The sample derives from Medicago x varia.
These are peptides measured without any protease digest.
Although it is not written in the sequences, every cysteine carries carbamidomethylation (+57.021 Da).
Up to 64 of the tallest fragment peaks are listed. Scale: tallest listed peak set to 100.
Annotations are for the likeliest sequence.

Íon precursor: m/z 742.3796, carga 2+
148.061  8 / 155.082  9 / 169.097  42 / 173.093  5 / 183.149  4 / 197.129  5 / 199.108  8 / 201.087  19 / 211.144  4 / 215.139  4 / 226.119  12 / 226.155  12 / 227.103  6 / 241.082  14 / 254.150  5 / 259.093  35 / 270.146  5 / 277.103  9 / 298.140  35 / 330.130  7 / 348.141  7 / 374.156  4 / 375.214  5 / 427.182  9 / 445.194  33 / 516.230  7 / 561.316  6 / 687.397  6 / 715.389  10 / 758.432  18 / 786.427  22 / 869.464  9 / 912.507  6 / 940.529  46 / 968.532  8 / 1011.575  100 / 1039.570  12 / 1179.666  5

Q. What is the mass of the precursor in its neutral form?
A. Taking the proton mass 1.00728 off the m/z and then multiplying by 2 gives 1482.745 Da.

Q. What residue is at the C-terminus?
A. Glutamate, E.

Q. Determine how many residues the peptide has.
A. 14 residues long.

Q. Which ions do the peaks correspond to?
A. 148.06 = y1, 277.10 = y2, 348.14 = y3, 445.19 = y4, 375.21 = b3, 561.32 = b5, 786.43 = b7, 1039.57 = b10, 259.09 = y2-H2O, 330.13 = y3-H2O, 427.18 = y4-H2O, 758.43 = a7, 1011.58 = a10, 254.15 = int PGV, 298.14 = int PAE

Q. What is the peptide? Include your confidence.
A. {"AFRVSPQPGVPAEE": "99%"}